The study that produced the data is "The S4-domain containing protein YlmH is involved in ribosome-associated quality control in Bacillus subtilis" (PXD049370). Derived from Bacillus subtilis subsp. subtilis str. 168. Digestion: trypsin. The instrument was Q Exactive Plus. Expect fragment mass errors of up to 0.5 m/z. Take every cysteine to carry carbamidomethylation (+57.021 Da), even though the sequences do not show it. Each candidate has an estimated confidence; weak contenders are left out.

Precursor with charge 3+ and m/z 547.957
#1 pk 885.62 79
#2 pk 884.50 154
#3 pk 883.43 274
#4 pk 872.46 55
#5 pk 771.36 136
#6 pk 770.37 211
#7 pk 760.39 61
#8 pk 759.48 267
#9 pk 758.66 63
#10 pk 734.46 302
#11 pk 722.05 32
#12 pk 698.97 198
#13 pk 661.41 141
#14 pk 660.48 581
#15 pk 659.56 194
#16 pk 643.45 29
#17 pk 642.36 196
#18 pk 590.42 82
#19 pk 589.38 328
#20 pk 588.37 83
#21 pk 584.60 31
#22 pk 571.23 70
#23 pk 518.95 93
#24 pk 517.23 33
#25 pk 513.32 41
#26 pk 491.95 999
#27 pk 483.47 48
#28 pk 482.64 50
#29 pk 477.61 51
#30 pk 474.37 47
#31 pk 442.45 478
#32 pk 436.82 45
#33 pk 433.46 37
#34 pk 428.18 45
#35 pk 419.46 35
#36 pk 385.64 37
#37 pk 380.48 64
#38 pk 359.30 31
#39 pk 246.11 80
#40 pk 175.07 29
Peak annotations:
175.07 y1+
246.11 y2+
359.30 y3+
380.48 y7++
385.64 b7++
436.82 y8++
442.45 b8++
474.37 y4+
491.95 b9++
589.38 y5+
590.42 y5+ iso1
642.36 b6+ or b12++
660.48 y6+
661.41 y6+ iso1
698.97 b13++ or y13-H2O++
734.46 b14++
759.48 y7+
760.39 y7+ iso1
770.37 b7+
771.36 b7+ iso1
872.46 y8+
883.43 b8+
884.50 b8+ iso1
Sequence: RADLDAQLVADN(deam)IAR
How sure: very high, 98%
Mods: deamidation on N12
Theoretical neutral mass: 1640.8482 Da
Explained intensity: 83%
Bonds covered: 8 of 14
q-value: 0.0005
Protein match: Small ribosomal subunit protein uS3 (rpsC, P21465)